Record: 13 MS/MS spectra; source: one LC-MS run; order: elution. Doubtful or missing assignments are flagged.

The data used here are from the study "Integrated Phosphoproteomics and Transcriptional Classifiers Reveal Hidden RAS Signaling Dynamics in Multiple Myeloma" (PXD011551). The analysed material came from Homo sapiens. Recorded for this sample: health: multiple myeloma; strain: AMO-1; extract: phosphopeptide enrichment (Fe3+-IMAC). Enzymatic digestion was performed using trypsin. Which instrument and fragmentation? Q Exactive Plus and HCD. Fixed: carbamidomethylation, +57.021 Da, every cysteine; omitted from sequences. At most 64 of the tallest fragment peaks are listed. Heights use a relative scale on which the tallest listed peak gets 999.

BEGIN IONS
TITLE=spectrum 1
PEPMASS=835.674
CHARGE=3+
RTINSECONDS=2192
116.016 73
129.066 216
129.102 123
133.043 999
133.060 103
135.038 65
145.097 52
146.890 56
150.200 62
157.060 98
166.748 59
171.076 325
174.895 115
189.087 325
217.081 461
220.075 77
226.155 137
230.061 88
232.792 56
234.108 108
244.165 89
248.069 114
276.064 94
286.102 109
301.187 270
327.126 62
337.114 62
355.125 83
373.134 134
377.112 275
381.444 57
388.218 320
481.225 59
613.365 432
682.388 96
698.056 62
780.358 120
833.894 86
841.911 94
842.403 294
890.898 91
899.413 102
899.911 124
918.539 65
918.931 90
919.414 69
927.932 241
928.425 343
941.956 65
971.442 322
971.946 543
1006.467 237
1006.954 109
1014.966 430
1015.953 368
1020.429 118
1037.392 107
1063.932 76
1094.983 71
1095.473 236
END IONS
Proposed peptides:
1) TDCSSGDASRPSSDNADS(ph)PKSGPK selected as M+2 | very strong
Peaks accounted for:
- 129.102: y1-H2O
- 133.043: imm(C(cam))
- 189.087: a2
- 217.081: b2
- 226.155: y2-H2O
- 244.165: y2
- 301.187: y3
- 377.112: b3
- 388.218: y4
- 613.365: y6
- 682.388: y7-H3PO4
- 780.358: y7
- 841.911: y17-H3PO4²⁺
- 890.898: y17²⁺
- 899.413: y18-H3PO4²⁺
- 899.911: y18-H3PO4²⁺+i
- 927.932: y19-H3PO4²⁺
- 971.442: y20-H3PO4²⁺
- 971.946: y20-H3PO4²⁺+i
- 1014.966: y21-H3PO4²⁺
- 1020.429: y20²⁺
- 1037.392: b10
- 1094.983: y22-H3PO4²⁺

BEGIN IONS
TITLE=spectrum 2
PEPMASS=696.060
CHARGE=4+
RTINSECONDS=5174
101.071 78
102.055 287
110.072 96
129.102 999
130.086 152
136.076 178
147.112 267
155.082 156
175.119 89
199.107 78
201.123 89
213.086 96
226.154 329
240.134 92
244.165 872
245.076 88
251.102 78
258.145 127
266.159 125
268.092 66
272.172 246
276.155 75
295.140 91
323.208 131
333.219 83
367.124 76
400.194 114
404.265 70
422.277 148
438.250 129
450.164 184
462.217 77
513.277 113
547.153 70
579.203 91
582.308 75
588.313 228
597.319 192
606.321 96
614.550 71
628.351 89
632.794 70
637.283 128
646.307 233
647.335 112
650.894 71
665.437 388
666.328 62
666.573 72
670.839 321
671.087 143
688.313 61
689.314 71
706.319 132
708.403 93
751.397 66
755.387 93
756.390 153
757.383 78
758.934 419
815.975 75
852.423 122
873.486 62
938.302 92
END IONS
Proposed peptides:
1) QAS(ph)DT(ph)EEDDITDNQKHKPPKVPK selected as M+1 | moderate
Peaks accounted for:
- 101.071: a1
- 102.055: imm(E)
- 110.072: imm(H)
- 129.102: y1-H2O
- 130.086: y1-NH3
- 147.112: y1
- 226.154: y2-H2O
- 244.165: y2
- 323.208: internal KPP
- 333.219: y6²⁺
- 422.277: internal PPKV
- 650.894: y11²⁺
- 665.437: y6
- 708.403: y12²⁺
- 758.934: y13²⁺

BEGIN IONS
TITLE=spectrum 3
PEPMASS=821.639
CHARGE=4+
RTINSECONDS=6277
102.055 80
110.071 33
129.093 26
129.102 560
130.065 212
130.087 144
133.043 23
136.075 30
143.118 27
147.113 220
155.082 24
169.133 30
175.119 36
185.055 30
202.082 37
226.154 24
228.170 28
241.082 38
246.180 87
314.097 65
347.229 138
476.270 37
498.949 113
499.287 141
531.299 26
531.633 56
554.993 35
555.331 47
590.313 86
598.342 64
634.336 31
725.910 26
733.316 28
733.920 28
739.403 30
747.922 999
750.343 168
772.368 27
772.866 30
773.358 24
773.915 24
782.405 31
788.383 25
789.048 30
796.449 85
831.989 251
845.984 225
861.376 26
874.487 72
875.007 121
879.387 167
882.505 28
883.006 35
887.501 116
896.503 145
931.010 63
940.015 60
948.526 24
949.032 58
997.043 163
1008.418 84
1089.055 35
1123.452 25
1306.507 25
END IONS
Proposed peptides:
1) VKTTPLRRPTETNPVTSNS(ph)DEECNETVK selected as M+1 | strong
2) VKTTPLRRPTETNPVTS(ph)NSDEECNETVK selected as M+1 | very weak
Peaks accounted for (top candidate):
- 102.055: imm(E)
- 129.102: y1-H2O
- 130.087: y1-NH3
- 133.043: imm(C(cam))
- 147.113: y1
- 202.082: internal SN
- 228.170: b2
- 246.180: y2
- 347.229: y3
- 476.270: y4
- 498.949: b13³⁺
- 499.287: b13³⁺+i
- 531.299: b14³⁺
- 531.633: b14³⁺+i
- 590.313: y5
- 733.316: y6-NH3
- 739.403: b13-NH3²⁺
- 747.922: b13²⁺
- 750.343: y6
- 796.449: b14²⁺
- 845.984: b15²⁺
- 861.376: y7-H2O
- 879.387: y7
- 887.501: b16-H2O²⁺
- 896.503: b16²⁺
- 931.010: b17-H2O²⁺
- 940.015: b17²⁺
- 997.043: b18²⁺
- 1008.418: y8
- 1089.055: b20-H3PO4²⁺
- 1123.452: y9
- 1306.507: y11-H3PO4

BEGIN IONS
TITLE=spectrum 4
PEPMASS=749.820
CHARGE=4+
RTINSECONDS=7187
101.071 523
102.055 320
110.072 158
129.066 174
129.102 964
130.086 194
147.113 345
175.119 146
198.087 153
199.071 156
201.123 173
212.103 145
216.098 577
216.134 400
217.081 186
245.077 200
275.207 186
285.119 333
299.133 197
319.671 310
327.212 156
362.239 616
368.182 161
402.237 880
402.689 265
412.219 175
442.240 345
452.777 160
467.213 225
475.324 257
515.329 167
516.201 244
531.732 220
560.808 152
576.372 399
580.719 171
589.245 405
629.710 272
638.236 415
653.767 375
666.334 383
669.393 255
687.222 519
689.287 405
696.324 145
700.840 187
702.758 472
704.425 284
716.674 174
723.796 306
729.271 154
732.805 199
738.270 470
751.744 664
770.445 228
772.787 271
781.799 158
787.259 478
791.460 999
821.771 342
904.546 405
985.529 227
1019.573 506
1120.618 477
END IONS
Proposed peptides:
1) GLRDSHS(ph)S(ph)EEDEASSQTDLSQTISKK selected as M+1 | moderate
2) GLRDS(ph)HSS(ph)EEDEASSQTDLSQTISKK selected as M+1 | very weak
3) GLRDS(ph)HS(ph)SEEDEASSQTDLSQTISKK selected as M+1 | very weak
Peaks accounted for (top candidate):
- 101.071: imm(Q)
- 102.055: imm(E)
- 110.072: imm(H)
- 129.102: y1-H2O
- 130.086: y1-NH3
- 147.113: y1
- 198.087: internal SQ-H2O
- 199.071: internal TD-H2O
- 201.123: internal LS
- 216.098: internal SQ
- 216.134: internal SK
- 217.081: internal TD
- 245.077: internal ED
- 275.207: y2
- 327.212: b3
- 362.239: y3
- 368.182: b7-H3PO4²⁺
- 442.240: b4
- 452.777: y8²⁺
- 475.324: y4
- 516.201: b9-H3PO4²⁺
- 560.808: y10²⁺
- 576.372: y5
- 580.719: b10-H3PO4²⁺
- 629.710: b10²⁺
- 638.236: b11-H3PO4²⁺
- 666.334: b6
- 687.222: b11²⁺
- 702.758: b12-H3PO4²⁺
- 704.425: y6
- 738.270: b13-H3PO4²⁺
- 751.744: b12²⁺
- 787.259: b13²⁺
- 791.460: y7
- 821.771: b14-H2O²⁺
- 904.546: y8
- 1019.573: y9
- 1120.618: y10

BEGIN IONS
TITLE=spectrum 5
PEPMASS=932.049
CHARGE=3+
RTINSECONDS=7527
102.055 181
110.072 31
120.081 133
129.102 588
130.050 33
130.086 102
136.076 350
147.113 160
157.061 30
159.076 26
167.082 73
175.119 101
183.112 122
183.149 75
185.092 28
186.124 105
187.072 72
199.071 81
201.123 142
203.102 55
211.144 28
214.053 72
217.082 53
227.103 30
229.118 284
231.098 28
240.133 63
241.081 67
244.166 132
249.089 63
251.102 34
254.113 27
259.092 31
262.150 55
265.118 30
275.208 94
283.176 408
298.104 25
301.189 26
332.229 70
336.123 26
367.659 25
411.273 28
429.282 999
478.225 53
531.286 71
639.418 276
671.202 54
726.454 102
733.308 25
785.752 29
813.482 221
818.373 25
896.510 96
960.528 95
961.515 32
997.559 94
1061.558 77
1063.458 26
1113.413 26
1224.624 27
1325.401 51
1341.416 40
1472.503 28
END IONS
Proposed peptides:
1) LDSS(ph)EMDHSENEDYTM(ox)SSPLPGKK selected as M+1 | very weak
2) LDSSEMDHS(ph)ENEDYTM(ox)SSPLPGKK selected as M+1 | very weak
3) LDS(ph)SEMDHSENEDYTM(ox)SSPLPGKK selected as M+1 | very weak
Peaks accounted for (top candidate):
- 102.055: imm(E)
- 110.072: imm(H)
- 129.102: y1-H2O
- 130.086: y1-NH3
- 136.076: imm(Y)
- 147.113: y1
- 167.082: internal SP-H2O
- 183.149: internal PL-CO
- 185.092: internal SP
- 186.124: internal GK
- 199.071: internal SE-H2O
- 201.123: a2
- 211.144: internal PL
- 217.082: internal SE
- 229.118: b2
- 249.089: internal TM(ox)
- 265.118: internal YT
- 275.208: y2
- 283.176: internal PGK
- 332.229: y3
- 336.123: internal TM(ox)S
- 411.273: y4-H2O
- 429.282: y4
- 531.286: y10²⁺
- 639.418: y6
- 726.454: y7
- 813.482: y8
- 1061.558: y10
- 1113.413: b10-H3PO4
- 1224.624: y11

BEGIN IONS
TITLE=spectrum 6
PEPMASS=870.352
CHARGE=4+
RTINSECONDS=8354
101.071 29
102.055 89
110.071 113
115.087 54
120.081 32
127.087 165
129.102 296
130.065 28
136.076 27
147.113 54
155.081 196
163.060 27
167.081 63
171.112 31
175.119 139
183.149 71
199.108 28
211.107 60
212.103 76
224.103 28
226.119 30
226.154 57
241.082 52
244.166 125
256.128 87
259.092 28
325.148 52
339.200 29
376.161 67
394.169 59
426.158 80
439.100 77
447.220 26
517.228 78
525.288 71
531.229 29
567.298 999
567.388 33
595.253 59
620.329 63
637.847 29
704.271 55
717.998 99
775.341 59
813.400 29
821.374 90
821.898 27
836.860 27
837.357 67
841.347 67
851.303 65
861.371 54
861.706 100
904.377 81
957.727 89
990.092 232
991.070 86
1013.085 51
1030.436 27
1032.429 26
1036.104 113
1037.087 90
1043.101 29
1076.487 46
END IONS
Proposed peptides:
1) GPTSS(ph)PCEEEGDEGEEDRTSDLRDEASSVTR selected as M+1 | weak
2) GPTS(ph)SPCEEEGDEGEEDRTSDLRDEASSVTR selected as M+1 | very weak
Peaks accounted for (top candidate):
- 102.055: imm(E)
- 127.087: a2
- 155.081: b2
- 171.112: internal PT-CO
- 175.119: y1
- 199.108: internal PT
- 241.082: internal EE-H2O
- 256.128: b3
- 259.092: internal EE
- 325.148: b4-H2O
- 567.298: y10²⁺
- 620.329: y6
- 717.998: y19³⁺
- 775.341: y21³⁺
- 861.371: y23³⁺
- 861.706: y23³⁺+i
- 904.377: y24³⁺
- 957.727: y25³⁺
- 990.092: y26³⁺
- 1076.487: y19²⁺

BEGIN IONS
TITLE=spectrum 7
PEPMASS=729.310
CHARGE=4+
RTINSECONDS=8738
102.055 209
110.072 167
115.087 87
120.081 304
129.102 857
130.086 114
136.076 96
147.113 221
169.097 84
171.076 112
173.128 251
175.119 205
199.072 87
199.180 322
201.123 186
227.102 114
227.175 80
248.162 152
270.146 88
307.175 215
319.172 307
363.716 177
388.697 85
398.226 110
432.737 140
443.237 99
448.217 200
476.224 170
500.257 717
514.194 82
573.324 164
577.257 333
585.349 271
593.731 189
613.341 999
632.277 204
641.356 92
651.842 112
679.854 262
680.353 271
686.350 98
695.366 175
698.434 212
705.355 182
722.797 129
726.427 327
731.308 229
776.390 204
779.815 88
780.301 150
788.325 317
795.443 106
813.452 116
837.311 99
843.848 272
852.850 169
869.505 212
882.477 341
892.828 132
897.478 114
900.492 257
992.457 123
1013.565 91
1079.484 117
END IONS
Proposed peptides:
1) RASQGLLSSIENS(ph)ES(ph)DSSEAKEEGSR selected as M+1 | strong
2) RASQGLLSSIENS(ph)ESDS(ph)SEAKEEGSR selected as M+1 | very weak
Peaks accounted for (top candidate):
- 102.055: imm(E)
- 173.128: internal LS-CO
- 175.119: y1
- 199.180: internal LL-CO
- 201.123: internal LS
- 227.175: internal LL
- 307.175: b6²⁺
- 319.172: y3
- 363.716: b7²⁺
- 388.697: y7²⁺
- 398.226: b8-H2O²⁺
- 443.237: b4
- 448.217: y4
- 500.257: b5
- 577.257: y5
- 585.349: a6
- 613.341: b6
- 632.277: y12-H3PO4²⁺
- 698.434: a7
- 705.355: y6
- 726.427: b7
- 776.390: y7
- 780.301: y14-H3PO4²⁺
- 795.443: b8-H2O
- 813.452: b8
- 837.311: y15-H3PO4²⁺
- 882.477: b9-H2O
- 900.492: b9
- 992.457: y9
- 1013.565: b10
- 1079.484: y10

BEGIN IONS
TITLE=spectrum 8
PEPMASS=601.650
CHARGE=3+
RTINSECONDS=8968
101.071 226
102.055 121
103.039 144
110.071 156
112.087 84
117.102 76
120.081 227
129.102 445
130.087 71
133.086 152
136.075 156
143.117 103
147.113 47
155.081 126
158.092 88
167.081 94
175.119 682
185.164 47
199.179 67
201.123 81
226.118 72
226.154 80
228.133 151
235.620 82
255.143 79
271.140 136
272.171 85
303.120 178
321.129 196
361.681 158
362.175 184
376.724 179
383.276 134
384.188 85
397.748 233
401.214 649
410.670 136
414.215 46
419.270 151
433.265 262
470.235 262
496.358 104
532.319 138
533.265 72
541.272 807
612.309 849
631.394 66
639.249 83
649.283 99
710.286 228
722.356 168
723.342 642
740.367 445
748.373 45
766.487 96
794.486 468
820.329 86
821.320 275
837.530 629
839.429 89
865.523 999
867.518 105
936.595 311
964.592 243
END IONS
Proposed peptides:
1) LLRLPGSGAVQAAS(ph)PER selected as M+1 | very strong
Peaks accounted for:
- 101.071: imm(Q)
- 102.055: imm(E)
- 112.087: imm(R-NH3)
- 155.081: internal PG
- 158.092: y1-NH3
- 175.119: y1
- 199.179: a2
- 228.133: internal VQ
- 235.620: y4-H3PO4²⁺
- 271.140: y5-H3PO4²⁺
- 383.276: b3
- 384.188: y3-NH3
- 397.748: b8²⁺
- 401.214: y3
- 410.670: y7-H2O²⁺
- 433.265: b9²⁺
- 470.235: y4-H3PO4
- 496.358: b4
- 541.272: y5-H3PO4
- 612.309: y6-H3PO4
- 639.249: y5
- 710.286: y6
- 740.367: y7-H3PO4
- 766.487: a8
- 794.486: b8
- 820.329: y7-H2O
- 821.320: y7-NH3
- 837.530: a9
- 839.429: y8-H3PO4
- 865.523: b9
- 936.595: a10
- 964.592: b10

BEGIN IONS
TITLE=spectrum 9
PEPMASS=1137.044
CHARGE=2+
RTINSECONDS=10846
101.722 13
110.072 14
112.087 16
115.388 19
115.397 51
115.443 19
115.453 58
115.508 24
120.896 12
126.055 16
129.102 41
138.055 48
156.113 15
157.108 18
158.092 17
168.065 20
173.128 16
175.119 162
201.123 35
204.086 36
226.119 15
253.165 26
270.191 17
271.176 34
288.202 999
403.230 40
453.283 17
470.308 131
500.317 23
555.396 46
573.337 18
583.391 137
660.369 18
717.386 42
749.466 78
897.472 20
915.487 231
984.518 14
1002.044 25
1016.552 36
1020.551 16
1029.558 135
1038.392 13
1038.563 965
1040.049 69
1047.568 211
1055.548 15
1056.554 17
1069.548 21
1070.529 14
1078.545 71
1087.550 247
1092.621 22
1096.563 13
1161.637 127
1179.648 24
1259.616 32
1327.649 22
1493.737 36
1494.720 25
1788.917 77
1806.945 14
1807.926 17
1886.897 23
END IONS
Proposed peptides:
1) TVIRLPS(ph)GSGAAS(ph)PTGSAVDIR selected as M+1 | strong
2) TVIRLPSGS(ph)GAAS(ph)PTGSAVDIR selected as M+1 | very weak
Peaks accounted for (top candidate):
- 112.087: imm(R-NH3)
- 157.108: y1-H2O
- 158.092: y1-NH3
- 173.128: a2
- 175.119: y1
- 201.123: b2
- 270.191: y2-H2O
- 271.176: y2-NH3
- 288.202: y2
- 403.230: y3
- 453.283: b4-NH3
- 470.308: b4
- 555.396: a5
- 573.337: y5
- 583.391: b5
- 660.369: y6
- 717.386: y7
- 749.466: b7-H3PO4
- 897.472: y9-H2O
- 915.487: y9
- 984.518: y10-H3PO4
- 1055.548: y11-H3PO4
- 1056.554: y11-H3PO4+i
- 1087.550: prec-H3PO4²⁺
- 1092.621: b12-H3PO4
- 1259.616: b13-H3PO4
- 1327.649: y15-H3PO4
- 1886.897: b20-H3PO4

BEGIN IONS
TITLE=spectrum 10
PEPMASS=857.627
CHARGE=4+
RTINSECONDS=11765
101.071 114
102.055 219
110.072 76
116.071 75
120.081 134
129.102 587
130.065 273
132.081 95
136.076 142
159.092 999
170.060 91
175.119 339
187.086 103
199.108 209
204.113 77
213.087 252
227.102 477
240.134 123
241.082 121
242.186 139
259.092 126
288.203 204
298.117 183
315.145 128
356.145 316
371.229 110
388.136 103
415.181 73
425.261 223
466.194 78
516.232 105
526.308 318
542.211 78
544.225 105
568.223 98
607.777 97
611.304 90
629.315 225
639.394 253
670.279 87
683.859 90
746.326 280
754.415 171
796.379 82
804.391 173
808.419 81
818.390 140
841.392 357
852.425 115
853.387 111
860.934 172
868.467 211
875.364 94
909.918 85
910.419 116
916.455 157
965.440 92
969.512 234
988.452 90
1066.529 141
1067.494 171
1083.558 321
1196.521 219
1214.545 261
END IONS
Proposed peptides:
1) IKEEEPDPEEWQLS(ph)GDS(ph)TLNTNDLTHLR selected as M+1 | moderate
2) IKEEEPDPEEWQLS(ph)GDST(ph)LNTNDLTHLR selected as M+1 | very weak
Peaks accounted for (top candidate):
- 101.071: imm(Q)
- 102.055: imm(E)
- 110.072: imm(H)
- 159.092: imm(W)
- 175.119: y1
- 199.108: internal EP-CO
- 213.087: internal PD
- 227.102: internal EP
- 241.082: internal EE-H2O
- 242.186: b2
- 259.092: internal EE
- 288.203: y2
- 315.145: internal WQ
- 356.145: internal EEP
- 371.229: b3
- 388.136: internal EEE
- 425.261: y3
- 516.232: internal KEEE
- 526.308: y4
- 568.223: internal PDPEE
- 611.304: b5-H2O
- 629.315: b5
- 639.394: y5
- 670.279: internal PEEWQ
- 683.859: y12-H3PO4²⁺
- 754.415: y6
- 841.392: b7
- 853.387: y15-H3PO4²⁺
- 868.467: y7
- 909.918: y16-H3PO4²⁺
- 910.419: y16-H3PO4²⁺+i
- 969.512: y8
- 1066.529: y9-NH3
- 1067.494: b9
- 1083.558: y9
- 1196.521: b10

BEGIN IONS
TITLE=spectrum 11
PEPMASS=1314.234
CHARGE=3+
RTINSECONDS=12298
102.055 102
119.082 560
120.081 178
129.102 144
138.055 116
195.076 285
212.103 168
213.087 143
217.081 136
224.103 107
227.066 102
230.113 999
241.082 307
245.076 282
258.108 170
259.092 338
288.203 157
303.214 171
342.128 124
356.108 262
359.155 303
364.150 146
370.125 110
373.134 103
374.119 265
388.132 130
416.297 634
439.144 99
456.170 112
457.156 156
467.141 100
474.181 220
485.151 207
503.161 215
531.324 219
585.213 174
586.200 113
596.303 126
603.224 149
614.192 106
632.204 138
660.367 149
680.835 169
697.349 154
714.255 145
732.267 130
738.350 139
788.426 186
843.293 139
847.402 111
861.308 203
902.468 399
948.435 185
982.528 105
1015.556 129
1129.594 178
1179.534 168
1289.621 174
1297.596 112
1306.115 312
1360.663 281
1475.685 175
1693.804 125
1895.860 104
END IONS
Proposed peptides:
1) TQEDEEEISTS(ph)PGVSEFVSDAFDACNLNQEDLRK selected as M+1 | moderate
2) TQEDEEEIS(ph)TSPGVSEFVSDAFDACNLNQEDLRK selected as M+1 | very weak
3) TQEDEEEIST(ph)SPGVSEFVSDAFDACNLNQEDLRK selected as M+1 | very weak
Peaks accounted for (top candidate):
- 102.055: imm(E)
- 120.081: imm(F)
- 129.102: y1-H2O
- 212.103: b2-H2O
- 213.087: b2-NH3
- 217.081: internal SE
- 227.066: internal ED-H2O
- 230.113: b2
- 241.082: internal EE-H2O
- 245.076: internal ED
- 258.108: internal QE
- 259.092: internal EE
- 303.214: y2
- 342.128: b3-NH3
- 356.108: internal EDE-H2O
- 359.155: b3
- 364.150: internal SEF
- 370.125: internal EEE-H2O
- 373.134: internal QED
- 374.119: internal EDE
- 388.132: internal EEE
- 416.297: y3
- 456.170: b4-H2O
- 457.156: b4-NH3
- 474.181: b4
- 503.161: internal EDEE
- 531.324: y4
- 585.213: b5-H2O
- 586.200: b5-NH3
- 603.224: b5
- 660.367: y5
- 680.835: y11²⁺
- 714.255: b6-H2O
- 732.267: b6
- 738.350: y12²⁺
- 788.426: y6
- 843.293: b7-H2O
- 847.402: y14²⁺
- 861.308: b7
- 902.468: y7
- 948.435: y16²⁺
- 1015.556: y8
- 1129.594: y9
- 1179.534: y20²⁺
- 1289.621: y10
- 1297.596: y23-NH3²⁺
- 1306.115: y23²⁺
- 1360.663: y11
- 1475.685: y12
- 1693.804: y14
- 1895.860: y16

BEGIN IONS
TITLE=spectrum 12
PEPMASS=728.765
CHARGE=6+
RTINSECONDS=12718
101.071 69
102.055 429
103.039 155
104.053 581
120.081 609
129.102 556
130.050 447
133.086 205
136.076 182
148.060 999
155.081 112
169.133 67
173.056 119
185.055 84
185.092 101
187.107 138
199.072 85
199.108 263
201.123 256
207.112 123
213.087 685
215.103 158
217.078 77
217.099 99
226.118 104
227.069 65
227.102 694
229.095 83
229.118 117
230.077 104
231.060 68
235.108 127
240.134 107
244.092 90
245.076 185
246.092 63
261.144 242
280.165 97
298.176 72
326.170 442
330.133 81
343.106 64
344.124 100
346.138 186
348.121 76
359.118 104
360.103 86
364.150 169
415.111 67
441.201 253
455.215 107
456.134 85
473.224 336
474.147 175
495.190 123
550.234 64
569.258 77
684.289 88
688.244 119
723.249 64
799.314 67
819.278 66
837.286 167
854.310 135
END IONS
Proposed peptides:
1) FSEMMNNMGGDEDVDLPEVDGADDDS(ph)QDS(ph)DDEKMPDLE selected as M+1 | weak
Peaks accounted for:
- 101.071: imm(Q)
- 102.055: imm(E)
- 104.053: imm(M)
- 120.081: imm(F)
- 130.050: y1-H2O
- 148.060: y1
- 207.112: a2
- 217.099: b2-H2O
- 230.077: internal GGD
- 235.108: b2
- 244.092: internal DGA
- 246.092: internal MGG
- 261.144: y2
- 326.170: internal DLP
- 344.124: internal MPD
- 346.138: b3-H2O
- 348.121: internal SEM
- 359.118: internal GGDE
- 360.103: internal DED
- 364.150: b3
- 441.201: internal PEVD
- 455.215: y4-H2O
- 473.224: y4
- 495.190: b4
- 569.258: internal PEVDGA
- 723.249: b6-NH3
- 837.286: b7-NH3
- 854.310: b7

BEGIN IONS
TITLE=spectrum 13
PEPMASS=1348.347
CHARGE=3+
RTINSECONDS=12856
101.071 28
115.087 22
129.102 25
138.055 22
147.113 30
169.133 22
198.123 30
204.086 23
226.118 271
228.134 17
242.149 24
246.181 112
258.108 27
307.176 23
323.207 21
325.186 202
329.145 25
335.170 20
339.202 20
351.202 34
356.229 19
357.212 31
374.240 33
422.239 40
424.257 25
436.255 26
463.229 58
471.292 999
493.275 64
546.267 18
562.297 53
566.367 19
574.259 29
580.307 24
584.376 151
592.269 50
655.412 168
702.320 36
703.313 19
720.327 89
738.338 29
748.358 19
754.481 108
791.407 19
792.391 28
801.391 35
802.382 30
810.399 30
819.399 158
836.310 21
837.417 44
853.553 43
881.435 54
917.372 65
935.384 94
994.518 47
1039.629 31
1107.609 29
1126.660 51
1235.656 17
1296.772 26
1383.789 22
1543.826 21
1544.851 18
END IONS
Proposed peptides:
1) EGASS(ph)PVQVPGPVAASTEALLQEAQCSGLSWVVALPQVK selected as M+2 | moderate
2) EGAS(ph)SPVQVPGPVAASTEALLQEAQCSGLSWVVALPQVK selected as M+2 | very weak
Peaks accounted for (top candidate):
- 101.071: imm(Q)
- 129.102: y1-H2O
- 147.113: y1
- 198.123: internal PQ-CO
- 226.118: internal PQ
- 228.134: internal VQ
- 242.149: internal LQ
- 246.181: y2
- 258.108: b3
- 325.186: internal PVQ
- 329.145: internal QEA
- 339.202: internal LPQ
- 351.202: internal VPGP
- 356.229: y3-H2O
- 357.212: y3-NH3
- 374.240: y3
- 422.239: internal PGPVA
- 424.257: internal PVQV
- 471.292: y4
- 493.275: internal PGPVAA
- 584.376: y5
- 655.412: y6
- 738.338: b8-H3PO4
- 754.481: y7
- 836.310: b8
- 837.417: b9-H3PO4
- 853.553: y8
- 917.372: b9-H2O
- 935.384: b9
- 1039.629: y9
- 1126.660: y10
- 1296.772: y12
- 1383.789: y13
- 1543.826: y14